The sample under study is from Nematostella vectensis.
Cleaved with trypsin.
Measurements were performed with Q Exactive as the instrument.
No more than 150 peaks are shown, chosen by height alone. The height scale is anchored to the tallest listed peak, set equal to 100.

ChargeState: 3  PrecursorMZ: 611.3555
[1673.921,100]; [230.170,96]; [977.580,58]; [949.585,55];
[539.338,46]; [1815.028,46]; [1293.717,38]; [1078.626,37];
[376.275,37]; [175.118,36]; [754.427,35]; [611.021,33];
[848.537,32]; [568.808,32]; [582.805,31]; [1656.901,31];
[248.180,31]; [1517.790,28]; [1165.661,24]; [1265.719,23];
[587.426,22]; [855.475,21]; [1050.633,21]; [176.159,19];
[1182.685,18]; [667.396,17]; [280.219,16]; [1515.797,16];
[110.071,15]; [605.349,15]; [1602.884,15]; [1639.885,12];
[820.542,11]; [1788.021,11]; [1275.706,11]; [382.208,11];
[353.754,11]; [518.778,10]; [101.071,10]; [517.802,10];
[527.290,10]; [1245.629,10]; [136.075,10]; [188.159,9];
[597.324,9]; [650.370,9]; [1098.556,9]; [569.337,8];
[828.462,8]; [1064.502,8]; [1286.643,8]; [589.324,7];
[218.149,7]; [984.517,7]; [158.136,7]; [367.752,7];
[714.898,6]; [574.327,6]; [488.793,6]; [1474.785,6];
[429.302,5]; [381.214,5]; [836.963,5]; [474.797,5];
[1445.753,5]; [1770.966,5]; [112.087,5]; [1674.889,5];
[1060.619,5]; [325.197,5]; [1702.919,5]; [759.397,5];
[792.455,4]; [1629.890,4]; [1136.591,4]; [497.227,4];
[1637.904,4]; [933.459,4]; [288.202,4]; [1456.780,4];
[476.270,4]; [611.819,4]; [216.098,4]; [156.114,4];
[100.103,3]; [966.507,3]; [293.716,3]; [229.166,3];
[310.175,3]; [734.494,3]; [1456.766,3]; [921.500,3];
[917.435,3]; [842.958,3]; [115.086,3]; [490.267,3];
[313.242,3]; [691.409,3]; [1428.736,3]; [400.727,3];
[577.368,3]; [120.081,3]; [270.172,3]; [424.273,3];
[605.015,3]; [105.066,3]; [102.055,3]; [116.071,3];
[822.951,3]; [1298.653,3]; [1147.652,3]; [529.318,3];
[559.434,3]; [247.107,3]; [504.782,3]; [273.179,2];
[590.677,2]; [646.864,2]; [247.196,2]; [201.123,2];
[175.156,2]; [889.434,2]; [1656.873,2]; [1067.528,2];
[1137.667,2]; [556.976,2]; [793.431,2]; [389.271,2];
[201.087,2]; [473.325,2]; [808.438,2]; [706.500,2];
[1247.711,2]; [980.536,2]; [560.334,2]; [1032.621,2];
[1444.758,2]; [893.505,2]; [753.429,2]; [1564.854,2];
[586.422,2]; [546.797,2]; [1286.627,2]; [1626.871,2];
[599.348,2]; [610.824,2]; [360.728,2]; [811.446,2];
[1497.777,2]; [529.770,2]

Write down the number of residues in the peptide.
It contains 9 residues.

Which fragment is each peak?
230.170 whole tag, 977.580 b4, 949.585 a4, 539.338 y2, 1293.717 b7, 1078.626 b5, 376.275 y1, 754.427 y4, 848.537 b3, 1165.661 b6, 1265.719 a7, 587.426 b1, 855.475 y5, 1050.633 a5, 667.396 y3, 605.349 precursor-H2O^3, 820.542 a3, 1275.706 b7-H2O, 101.071 imm Q, 1245.629 y8, 136.075 imm Y, 650.370 y3-NH3, 1098.556 y7, 984.517 y6, 367.752 b2^2, 574.327 b6-H2O^2, 1060.619 b5-H2O, 1456.780 b8, 966.507 y6-H2O, 734.494 b2, 120.081 imm F, 270.172 y2^2, 102.055 imm E, 1147.652 b6-H2O, 559.434 a1, 1137.667 a6, 706.500 a2

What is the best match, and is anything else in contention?
(+229.16)-K(+229.16)FNETSQYK(+229.16)
Posterior probability: 0.99

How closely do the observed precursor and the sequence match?
The computed m/z is 611.3556; the error is therefore -0.1 ppm.

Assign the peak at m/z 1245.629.
That peak, m/z 1245.629, is y8: the last 8 residues (FNETSQYK), charge 1+.

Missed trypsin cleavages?
1, after K1.